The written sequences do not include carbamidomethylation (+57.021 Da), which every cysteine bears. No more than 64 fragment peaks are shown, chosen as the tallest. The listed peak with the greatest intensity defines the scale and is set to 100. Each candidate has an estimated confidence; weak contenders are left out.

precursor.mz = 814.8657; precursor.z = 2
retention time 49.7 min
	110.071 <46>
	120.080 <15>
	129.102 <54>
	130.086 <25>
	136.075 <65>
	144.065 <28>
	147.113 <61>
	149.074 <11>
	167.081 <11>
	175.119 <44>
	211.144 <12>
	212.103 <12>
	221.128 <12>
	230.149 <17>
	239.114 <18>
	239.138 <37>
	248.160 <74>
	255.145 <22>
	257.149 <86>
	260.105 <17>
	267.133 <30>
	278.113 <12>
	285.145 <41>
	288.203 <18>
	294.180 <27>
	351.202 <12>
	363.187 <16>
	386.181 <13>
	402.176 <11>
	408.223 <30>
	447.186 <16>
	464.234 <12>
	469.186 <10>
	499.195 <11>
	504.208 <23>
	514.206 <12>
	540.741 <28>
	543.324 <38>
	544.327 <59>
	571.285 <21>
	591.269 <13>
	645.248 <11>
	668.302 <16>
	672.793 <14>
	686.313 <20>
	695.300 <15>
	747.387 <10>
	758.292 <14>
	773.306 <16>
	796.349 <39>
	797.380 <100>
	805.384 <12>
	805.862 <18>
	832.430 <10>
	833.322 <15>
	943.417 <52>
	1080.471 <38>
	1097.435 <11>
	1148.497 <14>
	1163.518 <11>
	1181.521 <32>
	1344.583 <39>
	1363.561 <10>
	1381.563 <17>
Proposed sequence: [Acetyl]-EIYTHFTCATDTK
Confidence: very high
Theoretical neutral mass: 1627.7188 Da | Precursor error: -1.2 ppm | Intensity explained: 59% | Bonds covered: 10 of 12
Ion assignments: 257.149 is a2 | 248.160 is y2 | 136.075 is immonium Y | 147.113 is y1 | 129.102 is y1-H2O | 943.417 is y8 | 110.071 is immonium H | 285.145 is b2 | 796.349 is y7 | 1344.583 is y11 | 1080.471 is y9 | 1181.521 is y10 | 267.133 is b2-H2O | 144.065 is a1 | 540.741 is y9++ | 130.086 is y1-NH3 | 686.313 is b5 | 805.862 is parent-H2O++ | 239.114 is TH internal | 230.149 is y2-H2O | 1381.563 is b11 | 668.302 is b5-H2O | 363.187 is y3 | 120.080 is immonium F | 695.300 is y6 | 672.793 is y11++ | 591.269 is y10++ | 386.181 is THF internal | 464.234 is y4 | 402.176 is YTH internal | 1163.518 is y10-H2O | 1363.561 is b11-H2O

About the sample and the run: The biological material was derived from Homo sapiens. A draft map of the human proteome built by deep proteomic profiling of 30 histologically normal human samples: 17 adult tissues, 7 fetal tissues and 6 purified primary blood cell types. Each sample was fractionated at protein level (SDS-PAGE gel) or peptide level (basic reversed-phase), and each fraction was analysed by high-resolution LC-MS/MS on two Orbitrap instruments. Sample details: clinical group: histologically normal; time: adult; material: testis; extract: SDS-PAGE gel protein fractionation; method: gel fractionation, LTQ Orbitrap Elite; fraction: 16. Proteins were cut into peptides with trypsin. Method used for fragmentation: HCD.